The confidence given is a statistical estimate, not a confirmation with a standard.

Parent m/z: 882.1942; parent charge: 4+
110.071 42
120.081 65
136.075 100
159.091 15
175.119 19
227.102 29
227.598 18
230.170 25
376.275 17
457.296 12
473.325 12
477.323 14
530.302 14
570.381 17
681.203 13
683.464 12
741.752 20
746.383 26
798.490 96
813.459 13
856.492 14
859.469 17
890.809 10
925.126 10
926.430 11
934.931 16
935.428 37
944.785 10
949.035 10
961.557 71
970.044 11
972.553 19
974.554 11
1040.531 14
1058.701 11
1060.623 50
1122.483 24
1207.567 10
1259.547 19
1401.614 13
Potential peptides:
  (tmt)-VQLLDYVISSFYPEIQAAHTC(cam)DTDNIQR, probability 90%
Formula: C153[13C]4H242N39[15N]O50S | Matched intensity: 67% | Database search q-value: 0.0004 | Protein's organism: Mus musculus | Precursor neutral mass: 3524.748 Da
Ions assigned:
110.071 42 H immonium
120.081 65 F immonium
136.075 100 Y immonium
159.091 15 none
175.119 19 y(1)
227.102 29 internal PE
227.598 18 none
230.170 25 whole tag
376.275 17 none
457.296 12 b(2)
473.325 12 none
477.323 14 none
530.302 14 y(4)
570.381 17 b(3)
681.203 13 none
683.464 12 b(4)
741.752 20 none
746.383 26 y(6)
798.490 96 b(5)
813.459 13 none
856.492 14 none
859.469 17 none
890.809 10 none
925.126 10 none
926.430 11 none
934.931 16 y(16)²⁺
935.428 37 none
944.785 10 none
949.035 10 none
961.557 71 b(6)
970.044 11 none
972.553 19 none
974.554 11 none
1040.531 14 none
1058.701 11 none
1060.623 50 b(7)
1122.483 24 y(9)
1207.567 10 none
1259.547 19 y(10)
1401.614 13 y(12)

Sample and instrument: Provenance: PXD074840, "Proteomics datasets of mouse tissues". Origin (species): Mus musculus. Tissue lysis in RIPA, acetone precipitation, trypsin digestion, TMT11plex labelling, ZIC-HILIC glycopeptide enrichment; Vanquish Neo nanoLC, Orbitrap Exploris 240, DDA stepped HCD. Conditions of this sample: strain: C57BL/6N; sex: male and female mixed in TMT set. The protease here was trypsin. Instrument = Orbitrap Exploris 240; fragmentation = HCD.